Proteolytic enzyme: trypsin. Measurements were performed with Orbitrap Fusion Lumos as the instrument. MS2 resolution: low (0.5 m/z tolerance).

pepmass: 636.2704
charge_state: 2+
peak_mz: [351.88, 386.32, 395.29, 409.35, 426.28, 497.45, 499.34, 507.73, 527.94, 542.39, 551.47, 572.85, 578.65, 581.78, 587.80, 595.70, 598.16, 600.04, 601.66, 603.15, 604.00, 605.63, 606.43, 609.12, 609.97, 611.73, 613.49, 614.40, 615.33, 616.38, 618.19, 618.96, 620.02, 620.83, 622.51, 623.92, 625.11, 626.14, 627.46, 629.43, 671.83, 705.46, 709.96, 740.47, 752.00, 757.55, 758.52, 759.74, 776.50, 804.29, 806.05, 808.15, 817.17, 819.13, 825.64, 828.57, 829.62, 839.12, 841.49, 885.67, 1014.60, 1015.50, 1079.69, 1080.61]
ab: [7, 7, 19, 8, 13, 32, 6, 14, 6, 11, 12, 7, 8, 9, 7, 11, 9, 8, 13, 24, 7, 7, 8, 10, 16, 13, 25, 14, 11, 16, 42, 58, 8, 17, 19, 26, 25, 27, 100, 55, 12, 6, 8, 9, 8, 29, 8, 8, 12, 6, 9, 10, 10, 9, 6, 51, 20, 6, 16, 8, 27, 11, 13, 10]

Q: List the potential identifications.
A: EQGEAQSM(+15.99)GYR, 99%

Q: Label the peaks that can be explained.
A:
| m/z | ion |
|---|---|
| 395.29 | y3+ |
| 426.28 | b4-H2O+ |
| 497.45 | b5-H2O+ |
| 542.39 | y4+ |
| 627.46 | p-H2O++ |
| 629.43 | y5+ |
| 740.47 | y6-NH3+ |
| 757.55 | y6+ |
| 758.52 | y6+ iso1 |
| 828.57 | y7+ |
| 829.62 | y7+ iso1 |
| 1014.60 | y9+ |
| 1015.50 | y9+ iso1 |

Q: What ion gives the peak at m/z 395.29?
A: The peak at m/z 395.29 is assigned to y3+, which represents the last 3 residues (GYR), charge 1+.

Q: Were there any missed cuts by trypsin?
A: None present.